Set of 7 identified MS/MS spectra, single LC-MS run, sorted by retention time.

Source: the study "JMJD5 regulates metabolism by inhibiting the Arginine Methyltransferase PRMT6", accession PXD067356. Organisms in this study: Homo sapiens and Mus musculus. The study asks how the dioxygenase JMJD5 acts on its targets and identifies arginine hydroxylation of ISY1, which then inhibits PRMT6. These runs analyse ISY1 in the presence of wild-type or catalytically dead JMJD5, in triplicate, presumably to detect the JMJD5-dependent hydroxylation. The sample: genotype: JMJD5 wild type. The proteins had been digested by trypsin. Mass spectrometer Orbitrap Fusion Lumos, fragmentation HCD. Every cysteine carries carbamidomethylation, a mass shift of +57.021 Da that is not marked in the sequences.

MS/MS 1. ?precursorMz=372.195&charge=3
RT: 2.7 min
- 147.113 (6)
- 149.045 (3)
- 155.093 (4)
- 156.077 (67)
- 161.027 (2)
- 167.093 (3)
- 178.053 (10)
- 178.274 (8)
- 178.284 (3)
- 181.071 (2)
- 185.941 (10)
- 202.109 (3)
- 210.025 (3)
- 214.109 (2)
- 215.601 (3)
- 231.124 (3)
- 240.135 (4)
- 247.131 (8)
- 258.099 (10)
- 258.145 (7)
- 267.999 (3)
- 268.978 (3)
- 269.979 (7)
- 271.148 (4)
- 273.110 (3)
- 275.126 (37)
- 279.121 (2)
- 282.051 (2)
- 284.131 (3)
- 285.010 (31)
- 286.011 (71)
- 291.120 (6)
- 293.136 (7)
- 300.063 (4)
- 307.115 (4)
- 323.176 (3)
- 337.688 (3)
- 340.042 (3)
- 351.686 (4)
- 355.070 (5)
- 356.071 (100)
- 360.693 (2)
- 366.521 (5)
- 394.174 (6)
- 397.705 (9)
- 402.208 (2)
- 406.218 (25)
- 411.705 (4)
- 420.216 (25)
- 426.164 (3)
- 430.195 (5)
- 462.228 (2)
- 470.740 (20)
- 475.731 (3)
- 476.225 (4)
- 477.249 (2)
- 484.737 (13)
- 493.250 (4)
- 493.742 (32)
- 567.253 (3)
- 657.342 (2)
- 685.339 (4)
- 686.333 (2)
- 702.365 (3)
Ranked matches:
  GSRTSRGHEK [90%]
Mods: none | Chemical formula: C43H75N19O16 | Monoisotopic mass: 1113.5639 Da | Backbone bonds with an ion: 5 of 9
What each peak is:
- 147.113 (6) [y1]
- 149.045 (3) [?]
- 155.093 (4) [?]
- 156.077 (67) [?]
- 161.027 (2) [?]
- 167.093 (3) [?]
- 178.053 (10) [?]
- 178.274 (8) [?]
- 178.284 (3) [?]
- 181.071 (2) [?]
- 185.941 (10) [?]
- 202.109 (3) [?]
- 210.025 (3) [?]
- 214.109 (2) [?]
- 215.601 (3) [?]
- 231.124 (3) [?]
- 240.135 (4) [?]
- 247.131 (8) [?]
- 258.099 (10) [?]
- 258.145 (7) [y2-H2O]
- 267.999 (3) [?]
- 268.978 (3) [?]
- 269.979 (7) [?]
- 271.148 (4) [?]
- 273.110 (3) [?]
- 275.126 (37) [?]
- 279.121 (2) [?]
- 282.051 (2) [?]
- 284.131 (3) [?]
- 285.010 (31) [?]
- 286.011 (71) [?]
- 291.120 (6) [?]
- 293.136 (7) [?]
- 300.063 (4) [?]
- 307.115 (4) [?]
- 323.176 (3) [b6²⁺]
- 337.688 (3) [?]
- 340.042 (3) [?]
- 351.686 (4) [b7²⁺]
- 355.070 (5) [?]
- 356.071 (100) [?]
- 360.693 (2) [?]
- 366.521 (5) [p-NH3³⁺]
- 394.174 (6) [?]
- 397.705 (9) [?]
- 402.208 (2) [b4]
- 406.218 (25) [?]
- 411.705 (4) [b8-NH3²⁺]
- 420.216 (25) [b8²⁺]
- 426.164 (3) [?]
- 430.195 (5) [?]
- 462.228 (2) [?]
- 470.740 (20) [?]
- 475.731 (3) [b9-H2O²⁺]
- 476.225 (4) [b9-NH3²⁺]
- 477.249 (2) [y8-NH3²⁺]
- 484.737 (13) [b9²⁺]
- 493.250 (4) [?]
- 493.742 (32) [?]
- 567.253 (3) [?]
- 657.342 (2) [?]
- 685.339 (4) [b7-NH3]
- 686.333 (2) [?]
- 702.365 (3) [b7]

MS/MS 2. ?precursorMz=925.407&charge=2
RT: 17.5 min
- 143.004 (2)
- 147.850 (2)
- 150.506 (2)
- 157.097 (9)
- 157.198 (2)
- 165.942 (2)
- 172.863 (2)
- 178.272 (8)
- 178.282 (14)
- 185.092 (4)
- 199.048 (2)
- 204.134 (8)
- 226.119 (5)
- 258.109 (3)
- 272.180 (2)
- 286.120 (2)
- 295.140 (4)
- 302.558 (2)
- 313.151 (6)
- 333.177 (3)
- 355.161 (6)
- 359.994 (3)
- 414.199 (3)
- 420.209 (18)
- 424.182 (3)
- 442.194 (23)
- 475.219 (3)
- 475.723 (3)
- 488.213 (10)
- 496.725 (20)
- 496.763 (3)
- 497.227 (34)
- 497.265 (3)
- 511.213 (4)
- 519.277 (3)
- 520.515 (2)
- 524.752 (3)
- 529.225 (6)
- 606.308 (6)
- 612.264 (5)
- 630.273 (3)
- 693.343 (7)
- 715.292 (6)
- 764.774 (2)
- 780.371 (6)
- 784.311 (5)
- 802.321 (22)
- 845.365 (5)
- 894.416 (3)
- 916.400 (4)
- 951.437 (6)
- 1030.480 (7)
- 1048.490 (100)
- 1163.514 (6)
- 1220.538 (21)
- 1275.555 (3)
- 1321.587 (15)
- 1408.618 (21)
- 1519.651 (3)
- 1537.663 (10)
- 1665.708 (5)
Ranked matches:
  SPQESTGDPGNSSSVSEGK [99%]
Mods: none | Chemical formula: C72H116N22O35 | Monoisotopic mass: 1848.7973 Da | Backbone bonds with an ion: 16 of 18
What each peak is:
- 143.004 (2) [?]
- 147.850 (2) [?]
- 150.506 (2) [?]
- 157.097 (9) [a2]
- 157.198 (2) [?]
- 165.942 (2) [?]
- 172.863 (2) [?]
- 178.272 (8) [?]
- 178.282 (14) [?]
- 185.092 (4) [b2]
- 199.048 (2) [?]
- 204.134 (8) [y2]
- 226.119 (5) [internal-PQ]
- 258.109 (3) [internal-QE]
- 272.180 (2) [?]
- 286.120 (2) [?]
- 295.140 (4) [b3-H2O]
- 302.558 (2) [?]
- 313.151 (6) [b3]
- 333.177 (3) [y3]
- 355.161 (6) [internal-PQE]
- 359.994 (3) [?]
- 414.199 (3) [a4]
- 420.209 (18) [y4]
- 424.182 (3) [b4-H2O]
- 442.194 (23) [b4]
- 475.219 (3) [?]
- 475.723 (3) [?]
- 488.213 (10) [?]
- 496.725 (20) [?]
- 496.763 (3) [?]
- 497.227 (34) [?]
- 497.265 (3) [?]
- 511.213 (4) [b5-H2O]
- 519.277 (3) [y5]
- 520.515 (2) [?]
- 524.752 (3) [y11²⁺]
- 529.225 (6) [b5]
- 606.308 (6) [y6]
- 612.264 (5) [b6-H2O]
- 630.273 (3) [b6]
- 693.343 (7) [y7]
- 715.292 (6) [?]
- 764.774 (2) [?]
- 780.371 (6) [y8]
- 784.311 (5) [b8-H2O]
- 802.321 (22) [b8]
- 845.365 (5) [?]
- 894.416 (3) [y9]
- 916.400 (4) [p-H2O²⁺]
- 951.437 (6) [y10]
- 1030.480 (7) [y11-H2O]
- 1048.490 (100) [y11]
- 1163.514 (6) [y12]
- 1220.538 (21) [y13]
- 1275.555 (3) [?]
- 1321.587 (15) [y14]
- 1408.618 (21) [y15]
- 1519.651 (3) [y16-H2O]
- 1537.663 (10) [y16]
- 1665.708 (5) [y17]

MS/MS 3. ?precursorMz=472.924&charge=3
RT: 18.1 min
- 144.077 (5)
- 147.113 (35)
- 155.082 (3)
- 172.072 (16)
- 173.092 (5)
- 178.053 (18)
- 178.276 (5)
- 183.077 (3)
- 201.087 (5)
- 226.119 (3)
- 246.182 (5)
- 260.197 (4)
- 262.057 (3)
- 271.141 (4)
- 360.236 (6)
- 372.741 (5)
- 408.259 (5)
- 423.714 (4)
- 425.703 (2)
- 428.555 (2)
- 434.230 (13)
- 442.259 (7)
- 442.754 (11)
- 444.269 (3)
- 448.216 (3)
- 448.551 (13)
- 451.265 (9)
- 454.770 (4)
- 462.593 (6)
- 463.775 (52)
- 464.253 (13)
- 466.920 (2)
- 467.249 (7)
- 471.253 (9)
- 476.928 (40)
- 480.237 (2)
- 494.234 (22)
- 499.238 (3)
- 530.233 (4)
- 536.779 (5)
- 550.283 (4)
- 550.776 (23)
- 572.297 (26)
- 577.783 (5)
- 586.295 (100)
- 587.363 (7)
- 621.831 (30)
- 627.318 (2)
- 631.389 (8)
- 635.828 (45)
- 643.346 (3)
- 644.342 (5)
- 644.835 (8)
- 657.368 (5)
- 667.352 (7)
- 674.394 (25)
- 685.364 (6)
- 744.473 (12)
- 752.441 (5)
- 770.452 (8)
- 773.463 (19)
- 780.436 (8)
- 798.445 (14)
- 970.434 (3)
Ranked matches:
  NGSRDRATELAVK [99%]
Mods: none | Chemical formula: C57H101N21O21 | Monoisotopic mass: 1415.7481 Da | Backbone bonds with an ion: 6 of 12
What each peak is:
- 144.077 (5) [a2]
- 147.113 (35) [y1]
- 155.082 (3) [?]
- 172.072 (16) [b2]
- 173.092 (5) [?]
- 178.053 (18) [?]
- 178.276 (5) [?]
- 183.077 (3) [?]
- 201.087 (5) [?]
- 226.119 (3) [?]
- 246.182 (5) [y2]
- 260.197 (4) [?]
- 262.057 (3) [?]
- 271.141 (4) [?]
- 360.236 (6) [?]
- 372.741 (5) [?]
- 408.259 (5) [?]
- 423.714 (4) [?]
- 425.703 (2) [?]
- 428.555 (2) [?]
- 434.230 (13) [?]
- 442.259 (7) [?]
- 442.754 (11) [?]
- 444.269 (3) [y8²⁺]
- 448.216 (3) [?]
- 448.551 (13) [?]
- 451.265 (9) [?]
- 454.770 (4) [?]
- 462.593 (6) [?]
- 463.775 (52) [?]
- 464.253 (13) [?]
- 466.920 (2) [p-H2O³⁺]
- 467.249 (7) [p-NH3³⁺]
- 471.253 (9) [?]
- 476.928 (40) [?]
- 480.237 (2) [?]
- 494.234 (22) [b9²⁺]
- 499.238 (3) [?]
- 530.233 (4) [b5]
- 536.779 (5) [?]
- 550.283 (4) [?]
- 550.776 (23) [b10²⁺]
- 572.297 (26) [?]
- 577.783 (5) [b11-NH3²⁺]
- 586.295 (100) [b11²⁺]
- 587.363 (7) [?]
- 621.831 (30) [?]
- 627.318 (2) [b12-NH3²⁺]
- 631.389 (8) [?]
- 635.828 (45) [b12²⁺]
- 643.346 (3) [y12-NH3²⁺]
- 644.342 (5) [?]
- 644.835 (8) [?]
- 657.368 (5) [?]
- 667.352 (7) [?]
- 674.394 (25) [?]
- 685.364 (6) [?]
- 744.473 (12) [?]
- 752.441 (5) [?]
- 770.452 (8) [?]
- 773.463 (19) [?]
- 780.436 (8) [?]
- 798.445 (14) [?]
- 970.434 (3) [b9-NH3]

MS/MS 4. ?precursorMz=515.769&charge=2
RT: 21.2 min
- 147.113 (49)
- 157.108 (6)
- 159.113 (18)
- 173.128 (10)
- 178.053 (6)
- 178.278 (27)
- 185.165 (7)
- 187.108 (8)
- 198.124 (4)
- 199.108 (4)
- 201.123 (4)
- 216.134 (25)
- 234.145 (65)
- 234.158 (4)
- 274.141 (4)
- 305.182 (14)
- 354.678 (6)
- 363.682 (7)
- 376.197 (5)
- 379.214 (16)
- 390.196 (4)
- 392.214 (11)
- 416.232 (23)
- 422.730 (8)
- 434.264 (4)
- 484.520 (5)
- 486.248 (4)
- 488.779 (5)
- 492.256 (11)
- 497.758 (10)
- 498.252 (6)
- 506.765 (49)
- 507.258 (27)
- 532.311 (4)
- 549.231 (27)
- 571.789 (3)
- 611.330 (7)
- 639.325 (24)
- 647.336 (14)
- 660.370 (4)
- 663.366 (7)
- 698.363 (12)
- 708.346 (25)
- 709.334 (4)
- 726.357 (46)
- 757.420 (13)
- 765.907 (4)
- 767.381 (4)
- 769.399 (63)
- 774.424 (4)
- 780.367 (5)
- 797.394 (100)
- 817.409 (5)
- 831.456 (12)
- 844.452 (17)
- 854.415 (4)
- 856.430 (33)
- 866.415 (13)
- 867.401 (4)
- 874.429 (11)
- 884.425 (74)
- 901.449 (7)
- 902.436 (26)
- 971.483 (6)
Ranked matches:
  RFSTFSASK [99%]
Mods: none | Chemical formula: C46H71N13O14 | Monoisotopic mass: 1029.5243 Da | Backbone bonds with an ion: 6 of 8
What each peak is:
- 147.113 (49) [y1]
- 157.108 (6) [?]
- 159.113 (18) [?]
- 173.128 (10) [?]
- 178.053 (6) [?]
- 178.278 (27) [?]
- 185.165 (7) [?]
- 187.108 (8) [?]
- 198.124 (4) [?]
- 199.108 (4) [?]
- 201.123 (4) [?]
- 216.134 (25) [y2-H2O]
- 234.145 (65) [y2]
- 234.158 (4) [?]
- 274.141 (4) [?]
- 305.182 (14) [y3]
- 354.678 (6) [b6-H2O²⁺]
- 363.682 (7) [b6²⁺]
- 376.197 (5) [?]
- 379.214 (16) [?]
- 390.196 (4) [b7-H2O²⁺]
- 392.214 (11) [y4]
- 416.232 (23) [?]
- 422.730 (8) [?]
- 434.264 (4) [?]
- 484.520 (5) [?]
- 486.248 (4) [?]
- 488.779 (5) [?]
- 492.256 (11) [b4]
- 497.758 (10) [?]
- 498.252 (6) [?]
- 506.765 (49) [p-H2O²⁺]
- 507.258 (27) [p-NH3²⁺]
- 532.311 (4) [?]
- 549.231 (27) [?]
- 571.789 (3) [?]
- 611.330 (7) [a5]
- 639.325 (24) [b5]
- 647.336 (14) [?]
- 660.370 (4) [?]
- 663.366 (7) [?]
- 698.363 (12) [a6]
- 708.346 (25) [b6-H2O]
- 709.334 (4) [b6-NH3]
- 726.357 (46) [b6]
- 757.420 (13) [?]
- 765.907 (4) [?]
- 767.381 (4) [?]
- 769.399 (63) [a7]
- 774.424 (4) [?]
- 780.367 (5) [b7-NH3]
- 797.394 (100) [b7]
- 817.409 (5) [?]
- 831.456 (12) [?]
- 844.452 (17) [?]
- 854.415 (4) [?]
- 856.430 (33) [a8]
- 866.415 (13) [b8-H2O]
- 867.401 (4) [b8-NH3]
- 874.429 (11) [y8]
- 884.425 (74) [b8]
- 901.449 (7) [?]
- 902.436 (26) [?]
- 971.483 (6) [?]

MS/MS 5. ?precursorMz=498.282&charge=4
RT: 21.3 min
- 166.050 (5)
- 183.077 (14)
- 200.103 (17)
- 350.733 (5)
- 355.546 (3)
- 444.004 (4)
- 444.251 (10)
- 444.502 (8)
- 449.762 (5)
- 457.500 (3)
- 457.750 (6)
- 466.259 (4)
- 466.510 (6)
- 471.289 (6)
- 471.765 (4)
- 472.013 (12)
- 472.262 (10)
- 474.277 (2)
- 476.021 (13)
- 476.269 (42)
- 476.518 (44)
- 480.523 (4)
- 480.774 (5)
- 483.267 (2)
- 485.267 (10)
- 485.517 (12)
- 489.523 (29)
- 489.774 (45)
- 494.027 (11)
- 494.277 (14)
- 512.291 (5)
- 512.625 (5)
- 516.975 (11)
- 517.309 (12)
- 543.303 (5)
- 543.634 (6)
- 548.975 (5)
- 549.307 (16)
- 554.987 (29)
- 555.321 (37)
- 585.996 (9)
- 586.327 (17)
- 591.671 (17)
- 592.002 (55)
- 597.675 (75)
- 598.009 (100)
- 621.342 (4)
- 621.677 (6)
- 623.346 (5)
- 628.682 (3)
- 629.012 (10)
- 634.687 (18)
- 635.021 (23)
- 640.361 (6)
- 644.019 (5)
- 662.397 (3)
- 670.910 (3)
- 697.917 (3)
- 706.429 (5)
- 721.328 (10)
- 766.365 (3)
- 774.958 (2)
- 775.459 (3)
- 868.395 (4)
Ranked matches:
  AQQNHALLERELQRRK [90%]
Mods: none | Chemical formula: C83H144N32O25 | Monoisotopic mass: 1989.0980 Da | Backbone bonds with an ion: 7 of 15
What each peak is:
- 166.050 (5) [?]
- 183.077 (14) [b2-NH3]
- 200.103 (17) [b2]
- 350.733 (5) [y5²⁺]
- 355.546 (3) [?]
- 444.004 (4) [?]
- 444.251 (10) [?]
- 444.502 (8) [?]
- 449.762 (5) [?]
- 457.500 (3) [?]
- 457.750 (6) [?]
- 466.259 (4) [?]
- 466.510 (6) [?]
- 471.289 (6) [y11³⁺]
- 471.765 (4) [?]
- 472.013 (12) [?]
- 472.262 (10) [?]
- 474.277 (2) [?]
- 476.021 (13) [?]
- 476.269 (42) [?]
- 476.518 (44) [?]
- 480.523 (4) [y15⁴⁺]
- 480.774 (5) [y15⁴⁺ iso1]
- 483.267 (2) [?]
- 485.267 (10) [?]
- 485.517 (12) [?]
- 489.523 (29) [?]
- 489.774 (45) [?]
- 494.027 (11) [p-NH3⁴⁺]
- 494.277 (14) [p-NH3⁴⁺ iso1]
- 512.291 (5) [?]
- 512.625 (5) [?]
- 516.975 (11) [y12³⁺]
- 517.309 (12) [y12³⁺ iso1]
- 543.303 (5) [?]
- 543.634 (6) [?]
- 548.975 (5) [?]
- 549.307 (16) [y8-NH3²⁺]
- 554.987 (29) [y13³⁺]
- 555.321 (37) [y13³⁺ iso1]
- 585.996 (9) [?]
- 586.327 (17) [?]
- 591.671 (17) [?]
- 592.002 (55) [?]
- 597.675 (75) [y14³⁺]
- 598.009 (100) [y14³⁺ iso1]
- 621.342 (4) [?]
- 621.677 (6) [?]
- 623.346 (5) [?]
- 628.682 (3) [?]
- 629.012 (10) [?]
- 634.687 (18) [?]
- 635.021 (23) [?]
- 640.361 (6) [y15³⁺]
- 644.019 (5) [?]
- 662.397 (3) [y10-NH3²⁺]
- 670.910 (3) [y10²⁺]
- 697.917 (3) [y11-NH3²⁺]
- 706.429 (5) [y11²⁺]
- 721.328 (10) [?]
- 766.365 (3) [?]
- 774.958 (2) [y12²⁺]
- 775.459 (3) [y12²⁺ iso1]
- 868.395 (4) [?]

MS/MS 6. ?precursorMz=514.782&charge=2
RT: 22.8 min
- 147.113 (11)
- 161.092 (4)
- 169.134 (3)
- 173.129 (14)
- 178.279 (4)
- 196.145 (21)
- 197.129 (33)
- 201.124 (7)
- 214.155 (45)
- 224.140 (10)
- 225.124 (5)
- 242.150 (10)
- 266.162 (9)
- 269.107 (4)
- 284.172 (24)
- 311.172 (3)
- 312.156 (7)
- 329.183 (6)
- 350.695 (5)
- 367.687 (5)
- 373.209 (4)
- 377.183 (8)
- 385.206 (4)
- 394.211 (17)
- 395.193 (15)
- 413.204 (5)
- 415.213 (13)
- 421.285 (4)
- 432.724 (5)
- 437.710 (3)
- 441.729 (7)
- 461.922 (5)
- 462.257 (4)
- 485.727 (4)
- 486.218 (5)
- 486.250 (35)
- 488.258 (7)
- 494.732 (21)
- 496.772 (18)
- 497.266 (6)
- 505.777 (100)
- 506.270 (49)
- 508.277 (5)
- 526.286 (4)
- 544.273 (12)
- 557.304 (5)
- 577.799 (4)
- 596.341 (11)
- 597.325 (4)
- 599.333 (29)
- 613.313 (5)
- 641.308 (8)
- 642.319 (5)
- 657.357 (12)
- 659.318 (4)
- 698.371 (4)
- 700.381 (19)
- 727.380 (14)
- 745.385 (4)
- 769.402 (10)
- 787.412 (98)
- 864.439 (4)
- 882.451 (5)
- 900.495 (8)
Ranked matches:
  QISTLAMHK [99%]
Mods: none | Chemical formula: C44H77N13O13S | Monoisotopic mass: 1027.5485 Da | Backbone bonds with an ion: 8 of 8
What each peak is:
- 147.113 (11) [y1]
- 161.092 (4) [?]
- 169.134 (3) [?]
- 173.129 (14) [internal-IS-CO]
- 178.279 (4) [?]
- 196.145 (21) [?]
- 197.129 (33) [?]
- 201.124 (7) [internal-IS]
- 214.155 (45) [a2]
- 224.140 (10) [b2-H2O]
- 225.124 (5) [b2-NH3]
- 242.150 (10) [b2]
- 266.162 (9) [y2-H2O]
- 269.107 (4) [internal-MH]
- 284.172 (24) [y2]
- 311.172 (3) [b3-H2O]
- 312.156 (7) [b3-NH3]
- 329.183 (6) [b3]
- 350.695 (5) [y6²⁺]
- 367.687 (5) [?]
- 373.209 (4) [internal-STLA]
- 377.183 (8) [?]
- 385.206 (4) [y7-H2O²⁺]
- 394.211 (17) [y7²⁺]
- 395.193 (15) [?]
- 413.204 (5) [b4-NH3]
- 415.213 (13) [y3]
- 421.285 (4) [?]
- 432.724 (5) [b8-H2O²⁺]
- 437.710 (3) [?]
- 441.729 (7) [b8²⁺]
- 461.922 (5) [?]
- 462.257 (4) [?]
- 485.727 (4) [?]
- 486.218 (5) [?]
- 486.250 (35) [y4]
- 488.258 (7) [?]
- 494.732 (21) [?]
- 496.772 (18) [?]
- 497.266 (6) [?]
- 505.777 (100) [p-H2O²⁺]
- 506.270 (49) [p-NH3²⁺]
- 508.277 (5) [?]
- 526.286 (4) [b5-NH3]
- 544.273 (12) [?]
- 557.304 (5) [?]
- 577.799 (4) [?]
- 596.341 (11) [b6-H2O]
- 597.325 (4) [b6-NH3]
- 599.333 (29) [y5]
- 613.313 (5) [?]
- 641.308 (8) [?]
- 642.319 (5) [?]
- 657.357 (12) [?]
- 659.318 (4) [?]
- 698.371 (4) [?]
- 700.381 (19) [y6]
- 727.380 (14) [b7-H2O]
- 745.385 (4) [?]
- 769.402 (10) [y7-H2O]
- 787.412 (98) [y7]
- 864.439 (4) [b8-H2O]
- 882.451 (5) [b8]
- 900.495 (8) [y8]

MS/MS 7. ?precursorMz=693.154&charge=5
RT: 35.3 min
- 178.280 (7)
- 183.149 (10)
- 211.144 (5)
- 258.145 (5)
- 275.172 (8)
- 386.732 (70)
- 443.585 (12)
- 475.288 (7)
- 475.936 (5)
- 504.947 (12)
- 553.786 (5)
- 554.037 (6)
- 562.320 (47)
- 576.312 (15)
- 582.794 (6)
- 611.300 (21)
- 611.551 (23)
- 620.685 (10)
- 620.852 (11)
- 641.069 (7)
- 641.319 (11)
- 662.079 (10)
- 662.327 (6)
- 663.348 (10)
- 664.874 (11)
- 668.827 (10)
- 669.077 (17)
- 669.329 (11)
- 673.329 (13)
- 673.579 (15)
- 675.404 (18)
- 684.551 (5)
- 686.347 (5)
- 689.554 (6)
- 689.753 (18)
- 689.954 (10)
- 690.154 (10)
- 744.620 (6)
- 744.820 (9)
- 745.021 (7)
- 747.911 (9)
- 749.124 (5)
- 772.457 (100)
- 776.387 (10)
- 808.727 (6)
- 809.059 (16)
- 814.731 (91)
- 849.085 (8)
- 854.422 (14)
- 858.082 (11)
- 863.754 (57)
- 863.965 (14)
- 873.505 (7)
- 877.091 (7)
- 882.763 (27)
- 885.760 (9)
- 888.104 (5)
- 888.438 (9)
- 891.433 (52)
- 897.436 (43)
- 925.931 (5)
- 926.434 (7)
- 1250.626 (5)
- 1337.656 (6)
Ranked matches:
  TSNRRIRTLTEPSVDFNHSDDFTPISTVQK [99%]
Mods: none | Chemical formula: C148H237N45O51 | Monoisotopic mass: 3460.7335 Da | Backbone bonds with an ion: 16 of 29
What each peak is:
- 178.280 (7) [?]
- 183.149 (10) [internal-PI-CO]
- 211.144 (5) [internal-PI]
- 258.145 (5) [y2-NH3]
- 275.172 (8) [y2]
- 386.732 (70) [y7²⁺]
- 443.585 (12) [b11³⁺]
- 475.288 (7) [y4]
- 475.936 (5) [b12³⁺]
- 504.947 (12) [b13³⁺]
- 553.786 (5) [?]
- 554.037 (6) [?]
- 562.320 (47) [y5]
- 576.312 (15) [b15³⁺]
- 582.794 (6) [?]
- 611.300 (21) [?]
- 611.551 (23) [?]
- 620.685 (10) [?]
- 620.852 (11) [?]
- 641.069 (7) [?]
- 641.319 (11) [?]
- 662.079 (10) [?]
- 662.327 (6) [?]
- 663.348 (10) [b17³⁺]
- 664.874 (11) [b11²⁺]
- 668.827 (10) [?]
- 669.077 (17) [?]
- 669.329 (11) [y12²⁺]
- 673.329 (13) [?]
- 673.579 (15) [?]
- 675.404 (18) [y6]
- 684.551 (5) [?]
- 686.347 (5) [?]
- 689.554 (6) [p-H2O⁵⁺]
- 689.753 (18) [p-NH3⁵⁺]
- 689.954 (10) [p-NH3⁵⁺ iso1]
- 690.154 (10) [p-NH3⁵⁺ iso2]
- 744.620 (6) [?]
- 744.820 (9) [?]
- 745.021 (7) [?]
- 747.911 (9) [b13-H2O²⁺]
- 749.124 (5) [?]
- 772.457 (100) [y7]
- 776.387 (10) [b20³⁺]
- 808.727 (6) [?]
- 809.059 (16) [?]
- 814.731 (91) [b21³⁺]
- 849.085 (8) [?]
- 854.422 (14) [?]
- 858.082 (11) [?]
- 863.754 (57) [b22³⁺]
- 863.965 (14) [b15²⁺]
- 873.505 (7) [y8]
- 877.091 (7) [?]
- 882.763 (27) [?]
- 885.760 (9) [?]
- 888.104 (5) [?]
- 888.438 (9) [?]
- 891.433 (52) [?]
- 897.436 (43) [b23³⁺]
- 925.931 (5) [y16²⁺]
- 926.434 (7) [y16²⁺ iso1]
- 1250.626 (5) [y11]
- 1337.656 (6) [y12]